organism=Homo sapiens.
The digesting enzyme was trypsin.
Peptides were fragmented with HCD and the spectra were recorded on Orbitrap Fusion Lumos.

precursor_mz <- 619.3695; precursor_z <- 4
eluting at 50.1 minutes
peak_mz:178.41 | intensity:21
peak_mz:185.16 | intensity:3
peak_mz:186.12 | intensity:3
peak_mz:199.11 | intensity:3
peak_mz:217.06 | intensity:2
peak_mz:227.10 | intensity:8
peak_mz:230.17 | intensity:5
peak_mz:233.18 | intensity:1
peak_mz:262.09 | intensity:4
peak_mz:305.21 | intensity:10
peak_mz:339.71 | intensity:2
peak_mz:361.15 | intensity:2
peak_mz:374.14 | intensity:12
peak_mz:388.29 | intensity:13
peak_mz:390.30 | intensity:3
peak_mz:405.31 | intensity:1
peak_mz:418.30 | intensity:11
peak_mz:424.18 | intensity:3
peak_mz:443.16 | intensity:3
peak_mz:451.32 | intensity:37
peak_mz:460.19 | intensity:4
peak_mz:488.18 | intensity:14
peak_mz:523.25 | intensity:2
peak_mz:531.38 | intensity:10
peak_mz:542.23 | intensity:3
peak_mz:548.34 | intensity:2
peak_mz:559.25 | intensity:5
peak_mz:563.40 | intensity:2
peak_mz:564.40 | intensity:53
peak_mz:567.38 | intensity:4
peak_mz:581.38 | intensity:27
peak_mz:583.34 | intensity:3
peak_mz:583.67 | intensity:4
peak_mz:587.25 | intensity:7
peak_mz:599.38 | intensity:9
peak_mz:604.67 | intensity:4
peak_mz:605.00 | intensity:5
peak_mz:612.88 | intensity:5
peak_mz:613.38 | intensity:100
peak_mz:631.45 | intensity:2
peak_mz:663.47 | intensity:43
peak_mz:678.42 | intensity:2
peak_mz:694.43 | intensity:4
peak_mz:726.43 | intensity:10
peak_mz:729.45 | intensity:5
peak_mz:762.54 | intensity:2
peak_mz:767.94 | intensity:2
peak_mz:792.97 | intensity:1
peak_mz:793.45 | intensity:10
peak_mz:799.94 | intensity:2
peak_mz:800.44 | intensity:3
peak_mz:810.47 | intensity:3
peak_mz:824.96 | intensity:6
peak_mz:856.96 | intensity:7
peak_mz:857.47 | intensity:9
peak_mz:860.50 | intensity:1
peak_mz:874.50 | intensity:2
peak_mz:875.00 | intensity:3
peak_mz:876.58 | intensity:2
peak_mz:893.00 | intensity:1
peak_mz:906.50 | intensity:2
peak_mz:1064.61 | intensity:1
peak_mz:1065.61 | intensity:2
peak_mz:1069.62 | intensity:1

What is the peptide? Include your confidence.
- [+304.2071]-ILM[+15.9949]DK[+304.2071]PEM[+15.9949]NVVLK[+304.2071] - high, 99%

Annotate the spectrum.
451.32 [y1]; 564.40 [y2]; 663.47 [y3]; 762.54 [y4]; 876.58 [y5]; 418.30 [b1]; 531.38 [b2]; 678.42 [b3]; 793.45 [b4]; 613.38 [b5 2+]; 726.43 [b7 2+]; 799.94 [b8 2+]; 856.96 [b9 2+]; 906.50 [b10 2+]; 729.45 [b4-CH4SO]; 390.30 [a1]; 199.11 [int PE-CO]; 227.10 [int PE]; 262.09 [int M[+15.9949]N]; 361.15 [int M[+15.9949]NV]; 374.14 [int PEM[+15.9949]]; 488.18 [int PEM[+15.9949]N]; 548.34 [int DK[+304.2071]]; 587.25 [int PEM[+15.9949]NV]; 305.21 [tag ion]; 800.44 [b8 2+ isotope]; 857.47 [b9 2+ isotope]